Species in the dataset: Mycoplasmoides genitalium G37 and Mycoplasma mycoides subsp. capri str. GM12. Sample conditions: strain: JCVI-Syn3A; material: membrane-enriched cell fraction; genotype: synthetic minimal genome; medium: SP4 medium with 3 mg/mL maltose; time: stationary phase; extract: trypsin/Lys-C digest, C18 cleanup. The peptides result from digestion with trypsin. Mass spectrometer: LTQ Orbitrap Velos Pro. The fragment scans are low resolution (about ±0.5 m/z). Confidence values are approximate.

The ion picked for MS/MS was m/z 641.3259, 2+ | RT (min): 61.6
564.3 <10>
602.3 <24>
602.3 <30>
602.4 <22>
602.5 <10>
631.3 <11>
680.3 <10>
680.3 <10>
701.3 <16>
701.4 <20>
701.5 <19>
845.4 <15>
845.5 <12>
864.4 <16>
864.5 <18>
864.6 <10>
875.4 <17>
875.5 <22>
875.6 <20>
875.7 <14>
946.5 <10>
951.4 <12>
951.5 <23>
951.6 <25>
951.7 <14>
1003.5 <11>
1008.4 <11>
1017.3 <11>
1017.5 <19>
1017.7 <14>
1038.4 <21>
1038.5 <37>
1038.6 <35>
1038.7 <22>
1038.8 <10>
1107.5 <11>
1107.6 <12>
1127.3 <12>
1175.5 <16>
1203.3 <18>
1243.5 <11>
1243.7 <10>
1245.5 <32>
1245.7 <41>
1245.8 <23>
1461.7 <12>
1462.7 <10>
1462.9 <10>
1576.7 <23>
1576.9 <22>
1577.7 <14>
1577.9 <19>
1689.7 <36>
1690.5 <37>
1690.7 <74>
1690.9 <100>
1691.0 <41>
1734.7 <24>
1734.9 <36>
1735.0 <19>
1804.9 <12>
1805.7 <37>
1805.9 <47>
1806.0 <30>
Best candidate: NESSYVSQLVR
P(correct): 90%
PTMs: none
Elemental formula: C54H88N16O20
Mass error: +0.9 ppm
Backbone bonds with an ion: 7 of 10
Neutral mass: 1280.637 Da
Termini: one end was not made by the enzyme
Identified fragments: 564.3 (b5-NH3), 602.3 (y5), 680.3 (b6), 701.4 (y6), 864.5 (y7), 951.6 (y8), 1008.4 (b9), 1038.5 (y9), 1107.6 (b10)